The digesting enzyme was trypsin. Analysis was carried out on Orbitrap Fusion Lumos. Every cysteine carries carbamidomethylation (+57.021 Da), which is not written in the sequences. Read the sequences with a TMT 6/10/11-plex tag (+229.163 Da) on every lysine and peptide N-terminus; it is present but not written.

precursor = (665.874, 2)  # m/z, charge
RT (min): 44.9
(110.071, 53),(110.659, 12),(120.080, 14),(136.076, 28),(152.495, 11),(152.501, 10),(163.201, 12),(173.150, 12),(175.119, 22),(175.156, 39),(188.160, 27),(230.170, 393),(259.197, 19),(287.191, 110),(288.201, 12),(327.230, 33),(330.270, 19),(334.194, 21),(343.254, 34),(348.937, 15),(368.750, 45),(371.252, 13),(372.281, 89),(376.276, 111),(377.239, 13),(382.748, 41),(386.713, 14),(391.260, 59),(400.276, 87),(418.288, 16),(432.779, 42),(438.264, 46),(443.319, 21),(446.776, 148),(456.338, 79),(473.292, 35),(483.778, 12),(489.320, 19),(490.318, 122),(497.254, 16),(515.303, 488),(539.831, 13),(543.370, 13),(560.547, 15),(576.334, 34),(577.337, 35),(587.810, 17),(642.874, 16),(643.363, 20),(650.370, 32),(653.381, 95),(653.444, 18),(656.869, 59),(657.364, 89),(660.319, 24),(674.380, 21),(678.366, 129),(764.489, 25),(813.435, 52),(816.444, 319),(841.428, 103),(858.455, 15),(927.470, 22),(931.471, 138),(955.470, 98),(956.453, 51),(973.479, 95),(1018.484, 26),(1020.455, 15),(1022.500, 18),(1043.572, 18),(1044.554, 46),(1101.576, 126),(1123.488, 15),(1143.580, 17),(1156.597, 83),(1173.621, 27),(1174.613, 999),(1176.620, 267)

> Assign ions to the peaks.
376.276 (y1), 490.318 (y2), 653.381 (y3), 816.444 (y4), 931.471 (y5), 1044.554 (y6), 287.191 (b1), 400.276 (b2), 515.303 (b3), 678.366 (b4), 841.428 (b5), 955.470 (b6), 473.292 (y2-NH3), 259.197 (a1), 372.281 (a2), 650.370 (a4), 813.435 (a5), 927.470 (a6), 656.869 (parent-H2O^2), 657.364 (parent-NH3^2), 136.076 (Imm-Y), 230.170 (cleaved tag)

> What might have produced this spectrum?
GIDYYNK (prob. 99%)

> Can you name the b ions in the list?
b1, b2, b3, b4, b5 and b6.

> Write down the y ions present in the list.
y1, y2, y3, y4, y5 and y6.